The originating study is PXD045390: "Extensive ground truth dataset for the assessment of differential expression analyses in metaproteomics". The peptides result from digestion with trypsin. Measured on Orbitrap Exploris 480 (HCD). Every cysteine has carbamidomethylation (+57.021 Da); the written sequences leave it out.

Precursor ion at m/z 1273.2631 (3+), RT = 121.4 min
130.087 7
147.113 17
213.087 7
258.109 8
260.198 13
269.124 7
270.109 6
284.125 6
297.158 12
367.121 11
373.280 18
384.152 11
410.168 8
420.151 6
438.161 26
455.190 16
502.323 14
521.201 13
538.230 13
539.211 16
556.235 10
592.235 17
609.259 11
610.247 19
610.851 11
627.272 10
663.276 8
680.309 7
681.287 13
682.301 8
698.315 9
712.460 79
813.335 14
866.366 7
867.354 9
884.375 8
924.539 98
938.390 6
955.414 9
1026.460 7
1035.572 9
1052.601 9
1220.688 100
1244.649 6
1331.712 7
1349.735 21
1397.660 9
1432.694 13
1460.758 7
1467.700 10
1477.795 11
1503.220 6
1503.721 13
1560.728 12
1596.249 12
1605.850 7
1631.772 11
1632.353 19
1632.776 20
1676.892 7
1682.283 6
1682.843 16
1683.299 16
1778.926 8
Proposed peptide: NGPDATAADAAADATAYVENETAQQEPAQPDPIELLK plus a sodium ion in place of a proton (+21.982 Da), site not determined, 90%
Neutral mass: 3816.767 Da
Peak assignments: 147.113 (y1 +K), 260.198 (y2 +L), 373.280 (y3 +L), 502.323 (y4 +E), 712.460 (y6 +PI), 924.539 (y8 +PD), 1052.601 (y9 +Q), 1220.688 (y11 +PA), 610.851 (y11^2), 1349.735 (y12 +E), 1477.795 (y13 +Q), 1605.850 (y14 +Q), 1676.892 (y15 +A), 1467.700 (y27^2), 1503.220 (y28^2 +A), 1560.728 (y29^2 +D), 1596.249 (y30^2 +A), 1631.772 (y31^2 +A), 1682.283 (y32^2 +T), 269.124 (b3 +NGP), 384.152 (b4 +D), 455.190 (b5 +A), 556.235 (b6 +T), 627.272 (b7 +A), 698.315 (b8 +A), 813.335 (b9 +D), 884.375 (b10 +A), 955.414 (b11 +A), 1026.460 (b12 +A), 130.087 (y1-NH3), 1035.572 (y9-NH3), 1331.712 (y12-H2O), 1460.758 (y13-NH3), 367.121 (b4-NH3), 438.161 (b5-NH3), 538.230 (b6-H2O), 539.211 (b6-NH3), 609.259 (b7-H2O), 610.247 (b7-NH3), 680.309 (b8-H2O), 681.287 (b8-NH3), 866.366 (b10-H2O), 867.354 (b10-NH3), 938.390 (b11-NH3), 213.087 (int PD), 258.109 (int QE), 270.109 (int GPD), 284.125 (int PDA), 297.158 (int PAQ), 1503.721 (y28^2 M+1)